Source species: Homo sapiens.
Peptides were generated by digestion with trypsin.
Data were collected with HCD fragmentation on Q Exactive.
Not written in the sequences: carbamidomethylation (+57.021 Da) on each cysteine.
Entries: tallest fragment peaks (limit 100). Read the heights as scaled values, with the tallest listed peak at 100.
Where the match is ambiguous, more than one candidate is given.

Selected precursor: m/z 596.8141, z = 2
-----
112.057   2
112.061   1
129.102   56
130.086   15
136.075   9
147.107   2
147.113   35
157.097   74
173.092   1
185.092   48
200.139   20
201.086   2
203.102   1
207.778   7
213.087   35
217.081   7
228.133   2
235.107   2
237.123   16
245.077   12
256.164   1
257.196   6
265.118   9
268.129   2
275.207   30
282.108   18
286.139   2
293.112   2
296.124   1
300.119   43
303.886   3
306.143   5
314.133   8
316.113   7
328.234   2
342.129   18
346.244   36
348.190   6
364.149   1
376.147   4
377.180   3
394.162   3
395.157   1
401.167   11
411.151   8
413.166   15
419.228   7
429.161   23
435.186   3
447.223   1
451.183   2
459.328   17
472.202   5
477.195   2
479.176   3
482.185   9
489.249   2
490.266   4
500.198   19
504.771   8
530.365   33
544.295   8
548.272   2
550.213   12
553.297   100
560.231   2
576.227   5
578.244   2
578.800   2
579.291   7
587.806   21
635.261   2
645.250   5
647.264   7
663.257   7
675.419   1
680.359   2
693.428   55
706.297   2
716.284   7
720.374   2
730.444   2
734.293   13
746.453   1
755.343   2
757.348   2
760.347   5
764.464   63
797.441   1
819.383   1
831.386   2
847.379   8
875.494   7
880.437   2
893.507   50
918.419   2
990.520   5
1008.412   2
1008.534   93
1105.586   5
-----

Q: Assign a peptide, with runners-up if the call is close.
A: SPDEAYAIAKK [very high, 99%]

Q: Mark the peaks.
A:
129.10  y1-H2O
130.09  y1-NH3
136.08  immonium Y
147.11  y1
157.10  a2
173.09  int(EA-CO)
185.09  b2
200.14  int(AK)
201.09  int(EA)
213.09  int(PD)
217.08  int(DE-CO)
235.11  int(AY)
245.08  int(DE)
256.16  int(AIA)
257.20  y2-H2O
275.21  y2
282.11  b3-H2O
300.12  b3
306.14  int(AYA)
316.11  int(DEA)
328.23  y3-H2O
342.13  int(PDE)
346.24  y3
348.19  int(YAI)
364.15  int(EAY)
401.17  a4
411.15  b4-H2O
413.17  int(PDEA)
419.23  int(AYAI)
429.16  b4
435.19  int(EAYA)
459.33  y4
472.20  a5
479.18  int(DEAY)
482.19  b5-H2O
500.20  b5
504.77  y9^2
530.37  y5
544.30  y10-H2O^2
553.30  y10^2
576.23  int(PDEAY)
587.81  prec-H2O^2
635.26  a6
645.25  b6-H2O
647.26  int(PDEAYA)
663.26  b6
693.43  y6
716.28  b7-H2O
734.29  b7
764.46  y7
819.38  a8
847.38  b8
875.49  y8-H2O
893.51  y8
918.42  b9
990.52  y9-H2O
1008.53  y9
1105.59  y10